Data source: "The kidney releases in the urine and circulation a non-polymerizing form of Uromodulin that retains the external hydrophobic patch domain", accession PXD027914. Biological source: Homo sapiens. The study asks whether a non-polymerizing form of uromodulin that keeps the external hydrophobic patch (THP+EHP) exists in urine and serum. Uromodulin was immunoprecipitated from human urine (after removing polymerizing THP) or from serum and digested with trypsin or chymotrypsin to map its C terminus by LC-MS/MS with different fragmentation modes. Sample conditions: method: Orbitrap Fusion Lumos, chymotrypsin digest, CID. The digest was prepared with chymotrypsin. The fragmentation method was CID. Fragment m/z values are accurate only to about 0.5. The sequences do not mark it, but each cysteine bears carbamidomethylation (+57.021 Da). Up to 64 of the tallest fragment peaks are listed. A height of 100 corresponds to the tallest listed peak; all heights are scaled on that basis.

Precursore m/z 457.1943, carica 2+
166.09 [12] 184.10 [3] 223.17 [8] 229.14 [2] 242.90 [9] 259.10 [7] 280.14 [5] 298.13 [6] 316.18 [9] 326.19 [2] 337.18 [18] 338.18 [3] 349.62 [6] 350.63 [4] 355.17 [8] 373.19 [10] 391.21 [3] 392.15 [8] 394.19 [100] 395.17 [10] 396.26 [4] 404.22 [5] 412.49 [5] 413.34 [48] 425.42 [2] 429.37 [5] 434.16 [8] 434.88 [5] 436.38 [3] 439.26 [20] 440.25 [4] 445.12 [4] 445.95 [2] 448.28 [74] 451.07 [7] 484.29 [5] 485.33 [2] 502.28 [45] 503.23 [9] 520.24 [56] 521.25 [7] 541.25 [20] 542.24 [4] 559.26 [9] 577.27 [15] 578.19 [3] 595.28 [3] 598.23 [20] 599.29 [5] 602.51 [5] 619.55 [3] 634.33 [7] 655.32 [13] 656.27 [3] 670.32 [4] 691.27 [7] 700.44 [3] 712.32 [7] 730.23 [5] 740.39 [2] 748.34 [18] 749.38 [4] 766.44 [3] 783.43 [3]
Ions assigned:
- 166.09: y1
- 223.17: y2
- 280.14: y3
- 337.18: y4
- 394.19: y5
- 541.25: y6
- 598.23: y7
- 655.32: y8
- 712.32: y9
- 259.10: b4
- 316.18: b5
- 373.19: b6
- 520.24: b7
- 577.27: b8
- 634.33: b9
- 691.27: b10
- 748.34: b11
- 184.10: b3-18
- 298.13: b5-18
- 355.17: b6-18
- 502.28: b7-18
- 559.26: b8-18
- 730.23: b11-18
- 448.28: precursor-18^2
- 395.17: y5 iso1
- 503.23: b7-18 iso1
- 521.25: b7 iso1
- 542.24: y6 iso1
- 578.19: b8 iso1
- 599.29: y7 iso1
- 656.27: y8 iso1
- 749.38: b11 iso1
Likeliest peptide: GSGGGGFGGGGF
Confidence in the match: firm
Competing matches: nothing close
Mass error: +1.6 ppm | Explained intensity: 73% | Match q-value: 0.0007 | Protein: Keratin, type II cytoskeletal 1 (KRT1, P04264) | Location: 123-134 | Species: Homo sapiens | Neutral mass: 912.374 Da